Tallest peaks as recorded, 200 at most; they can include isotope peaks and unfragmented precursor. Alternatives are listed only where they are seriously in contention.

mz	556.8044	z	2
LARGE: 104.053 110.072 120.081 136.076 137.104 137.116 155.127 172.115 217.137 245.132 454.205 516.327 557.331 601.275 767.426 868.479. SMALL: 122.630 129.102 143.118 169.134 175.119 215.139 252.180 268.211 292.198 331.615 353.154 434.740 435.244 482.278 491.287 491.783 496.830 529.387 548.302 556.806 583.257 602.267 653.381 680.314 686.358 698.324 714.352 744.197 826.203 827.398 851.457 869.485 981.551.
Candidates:
- MLTNHTFIK[+8.0142] (prob. 99%)
Precursor mass error: +0.3 ppm | Share of listed intensity explained: 64% | Cleavages seen: 8 of 8 | Source protein: Dual specificity mitogen-activated protein kinase kinase 2 (MAP2K2, P36507) | Residues: 362-370 | Taxon: Homo sapiens | Residues the ladder does not order: none
Annotation:
217.137	a2+
155.127	y1+
868.479	y7+
104.053	Imm-M
137.116	y1-H2O+
245.132	b2+
110.072	Imm-H
120.081	Imm-F
454.205	TNHT internal
767.426	y6+
516.327	y4+
434.740	y7++
869.485	y7+ M+1
268.211	y2+
556.806	parent++
827.398	b7-H2O+
491.287	y8++
981.551	y8+
653.381	y5+
482.278	y8-H2O++
680.314	b6-H2O+
698.324	b6+
353.154	TNH internal
851.457	y7-NH3+
548.302	parent-NH3++
435.244	y7++ M+1
215.139	LT internal

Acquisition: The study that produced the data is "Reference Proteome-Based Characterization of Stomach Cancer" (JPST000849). The sample analysed here came from Homo sapiens. Sample conditions: strain: SNU-1; material: cells; health: stomach cancer; fraction: fraction 7. Digest: trypsin. Note that the data were acquired on Q Exactive with HCD fragmentation.